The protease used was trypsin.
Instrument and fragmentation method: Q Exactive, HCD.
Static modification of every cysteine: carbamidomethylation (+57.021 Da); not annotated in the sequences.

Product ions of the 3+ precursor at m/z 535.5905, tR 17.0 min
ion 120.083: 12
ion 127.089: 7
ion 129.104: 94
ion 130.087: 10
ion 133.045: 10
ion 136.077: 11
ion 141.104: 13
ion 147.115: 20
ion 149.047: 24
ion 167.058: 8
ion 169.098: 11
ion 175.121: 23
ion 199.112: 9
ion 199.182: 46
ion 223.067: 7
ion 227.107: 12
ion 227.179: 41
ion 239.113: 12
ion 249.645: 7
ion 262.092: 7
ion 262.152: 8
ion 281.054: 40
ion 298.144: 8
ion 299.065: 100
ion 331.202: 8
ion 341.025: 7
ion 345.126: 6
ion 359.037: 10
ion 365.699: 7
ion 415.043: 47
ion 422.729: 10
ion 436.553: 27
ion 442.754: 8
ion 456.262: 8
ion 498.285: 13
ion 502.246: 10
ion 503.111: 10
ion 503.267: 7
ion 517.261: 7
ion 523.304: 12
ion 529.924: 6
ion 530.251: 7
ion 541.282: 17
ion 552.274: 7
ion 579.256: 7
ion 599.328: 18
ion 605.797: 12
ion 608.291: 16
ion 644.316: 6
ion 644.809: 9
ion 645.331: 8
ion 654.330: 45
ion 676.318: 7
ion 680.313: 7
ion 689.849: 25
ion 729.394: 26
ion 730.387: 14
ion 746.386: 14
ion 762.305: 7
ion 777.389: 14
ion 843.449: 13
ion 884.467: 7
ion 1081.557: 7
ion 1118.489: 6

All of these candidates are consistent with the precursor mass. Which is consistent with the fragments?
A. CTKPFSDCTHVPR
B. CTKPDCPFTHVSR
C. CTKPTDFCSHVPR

B, CTKPDCPFTHVSR. Compare the matched b and y ions: 3 for A, 11 for B and 3 for C.

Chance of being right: 99%
Peak annotations: 120.083 is imm F | 133.045 is a1 | 175.121 is y1 | 249.645 is y4++ | 262.092 is b2 | 262.152 is y2 | 498.285 is y4 | 502.246 is y8++ | 599.328 is y5 | 608.291 is y10++ | 746.386 is y6 | 762.305 is b6 | 843.449 is y7 | 1118.489 is y9